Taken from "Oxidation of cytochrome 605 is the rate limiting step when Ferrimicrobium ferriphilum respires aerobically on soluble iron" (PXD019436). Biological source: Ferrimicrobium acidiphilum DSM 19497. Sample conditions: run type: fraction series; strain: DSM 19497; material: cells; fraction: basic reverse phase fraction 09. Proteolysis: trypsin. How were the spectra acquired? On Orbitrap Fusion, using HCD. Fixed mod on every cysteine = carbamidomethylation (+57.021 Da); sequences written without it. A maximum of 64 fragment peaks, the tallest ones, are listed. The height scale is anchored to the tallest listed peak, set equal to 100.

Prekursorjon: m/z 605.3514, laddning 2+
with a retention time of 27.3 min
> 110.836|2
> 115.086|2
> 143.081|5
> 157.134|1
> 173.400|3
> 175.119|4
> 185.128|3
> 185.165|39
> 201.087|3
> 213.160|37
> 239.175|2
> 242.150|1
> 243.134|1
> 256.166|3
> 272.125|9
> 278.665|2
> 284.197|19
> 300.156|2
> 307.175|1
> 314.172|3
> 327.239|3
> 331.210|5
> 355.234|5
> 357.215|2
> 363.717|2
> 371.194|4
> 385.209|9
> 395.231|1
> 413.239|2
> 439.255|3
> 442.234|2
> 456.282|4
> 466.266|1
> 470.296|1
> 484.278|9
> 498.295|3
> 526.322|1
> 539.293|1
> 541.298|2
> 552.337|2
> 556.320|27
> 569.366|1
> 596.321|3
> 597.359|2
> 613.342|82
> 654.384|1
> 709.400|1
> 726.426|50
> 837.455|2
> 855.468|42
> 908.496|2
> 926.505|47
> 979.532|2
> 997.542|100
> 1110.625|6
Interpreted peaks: 175.119 (y1+); 331.210 (y3+); 556.320 (y5+); 613.342 (y6+); 307.175 (y6++); 726.426 (y7+); 363.717 (y7++); 855.468 (y8+); 926.505 (y9+); 997.542 (y10+); 1110.625 (y11+); 213.160 (b2+); 284.197 (b3+); 355.234 (b4+); 484.278 (b5+); 597.359 (b6+); 654.384 (b7+); 539.293 (y5-NH3+); 596.321 (y6-NH3+); 709.400 (y7-NH3+); 837.455 (y8-H2O+); 908.496 (y9-H2O+); 979.532 (y10-H2O+); 466.266 (b5-H2O+); 185.165 (a2+); 327.239 (a4+); 456.282 (a5+); 569.366 (a6+); 115.086 (int AA-CO); 143.081 (int AA); 157.134 (int LA-CO); 185.128 (int LA); 201.087 (int AE); 243.134 (int EL); 256.166 (int LAA); 272.125 (int AAE); 300.156 (int ELG); 314.172 (int AEL); 371.194 (int AELG); 385.209 (int LAAE)
Best match: VLAAELGPQGVR (near certain)
Intensity explained: 95%
Bonds covered: 9 of 11
Observed mass: 1208.688 Da
Order taken from the database: P8-Q9, G10-V11